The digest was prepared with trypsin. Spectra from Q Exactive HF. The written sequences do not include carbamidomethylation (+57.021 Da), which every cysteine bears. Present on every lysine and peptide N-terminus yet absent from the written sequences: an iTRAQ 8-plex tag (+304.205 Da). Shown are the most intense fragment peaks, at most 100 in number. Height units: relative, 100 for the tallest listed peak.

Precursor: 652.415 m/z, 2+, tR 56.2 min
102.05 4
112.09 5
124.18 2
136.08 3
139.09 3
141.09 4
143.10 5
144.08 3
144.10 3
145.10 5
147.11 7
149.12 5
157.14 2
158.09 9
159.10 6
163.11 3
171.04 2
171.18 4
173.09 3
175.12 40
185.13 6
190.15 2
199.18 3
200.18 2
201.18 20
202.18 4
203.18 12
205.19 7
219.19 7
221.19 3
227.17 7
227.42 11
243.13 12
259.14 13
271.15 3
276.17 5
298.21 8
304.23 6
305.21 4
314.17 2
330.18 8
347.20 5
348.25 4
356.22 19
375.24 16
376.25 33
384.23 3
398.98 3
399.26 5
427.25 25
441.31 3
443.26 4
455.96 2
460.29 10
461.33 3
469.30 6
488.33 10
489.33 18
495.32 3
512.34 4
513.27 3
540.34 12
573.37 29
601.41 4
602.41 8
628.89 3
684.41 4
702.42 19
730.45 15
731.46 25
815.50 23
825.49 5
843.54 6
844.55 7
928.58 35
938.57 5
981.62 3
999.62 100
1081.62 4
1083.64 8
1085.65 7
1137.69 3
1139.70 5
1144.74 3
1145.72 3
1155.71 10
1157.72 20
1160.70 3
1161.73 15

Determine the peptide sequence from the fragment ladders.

Neutral mass 1302.815 Da (precursor m/z 652.415, 2+).

y-ion ladder, read starting at the C-terminus, from H2O plus a proton (19.018):
y1 175.12: +156.10 = R
y2 276.17: +101.05 = T
y3 347.20: +71.03 = A
y4 460.29: +113.09 = L/I
y5 573.37: +113.08 = L/I
y6 702.42: +129.05 = E
y7 815.50: +113.08 = L/I
y8 928.58: +113.08 = L/I
From the end of the y ladder to the whole peptide (MH+): 375.24 = A with the terminal +304.21

The b series goes from the N-terminus, and its starting value is a proton (1.007):
b1 376.25: +375.24 = A with the terminal +304.21
b2 489.33: +113.08 = L/I
b3 602.41: +113.08 = L/I
b4 731.46: +129.05 = E
b5 844.55: +113.09 = L/I

Match = ALIEILATR, mass (calc.) = 1302.818 Da. The steps do not tell L from I, so the letters chosen there are not shown by the ladders.

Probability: 0.99
Ion assignments:
Imm-E: 102.05
Imm-R-NH3: 112.09
y(1)-NH3: 158.09
y(1): 175.12
y(2)-NH3: 259.14
y(2): 276.17
internal ILA: 298.21
tag ion: 305.21
y(3)-NH3: 330.18
y(3): 347.20
a(1): 348.25
internal LIE: 356.22
b(1): 376.25
internal ILAT: 399.26
internal EILA: 427.25
y(4)-NH3: 443.26
y(4): 460.29
a(2): 461.33
internal LIEI: 469.30
b(2): 489.33
y(5): 573.37
b(3): 602.41
y(6)-H2O: 684.41
y(6): 702.42
b(4): 731.46
y(7): 815.50
b(5): 844.55
y(8): 928.58